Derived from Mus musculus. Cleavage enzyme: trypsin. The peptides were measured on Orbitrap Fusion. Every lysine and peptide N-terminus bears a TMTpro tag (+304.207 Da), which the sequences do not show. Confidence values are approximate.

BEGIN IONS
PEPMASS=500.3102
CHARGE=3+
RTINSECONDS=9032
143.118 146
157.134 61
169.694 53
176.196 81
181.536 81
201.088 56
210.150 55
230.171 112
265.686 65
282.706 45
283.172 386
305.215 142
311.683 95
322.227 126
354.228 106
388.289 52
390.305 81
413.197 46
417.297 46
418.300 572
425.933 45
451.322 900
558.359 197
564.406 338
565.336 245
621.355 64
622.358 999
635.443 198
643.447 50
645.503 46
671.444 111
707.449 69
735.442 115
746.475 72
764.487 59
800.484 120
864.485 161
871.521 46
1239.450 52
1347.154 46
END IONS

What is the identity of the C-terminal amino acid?
Residue: lysine (K).

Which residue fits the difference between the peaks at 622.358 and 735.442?
The two peaks differ by 113.084; this matches leucine or isoleucine (L/I), residue mass 113.084.

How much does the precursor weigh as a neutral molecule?
Result 1497.909 Da; calc: (m/z − 1.00728) × 3.

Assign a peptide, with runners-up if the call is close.
LM(+15.99)GLEALK (0.99)

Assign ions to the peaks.
int(EA) at 201.09; y2 2+ at 282.71; cleaved tag at 305.22; a1 at 390.31; b1 at 418.30; y1 at 451.32; b3-CH4SO at 558.36; y2 at 564.41; b2 at 565.34; b3 at 622.36; y3 at 635.44; b4-CH4SO at 671.44; a4 at 707.45; b4 at 735.44; y4-H2O at 746.48; y4 at 764.49; b5-CH4SO at 800.48; b5 at 864.49; b6-CH4SO at 871.52

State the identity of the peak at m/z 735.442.
The m/z 735.442 peak is b4, meaning the first 4 residues (LMGL), charge 1+.

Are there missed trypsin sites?
None.

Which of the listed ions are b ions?
b1, b2, b3, b4 and b5.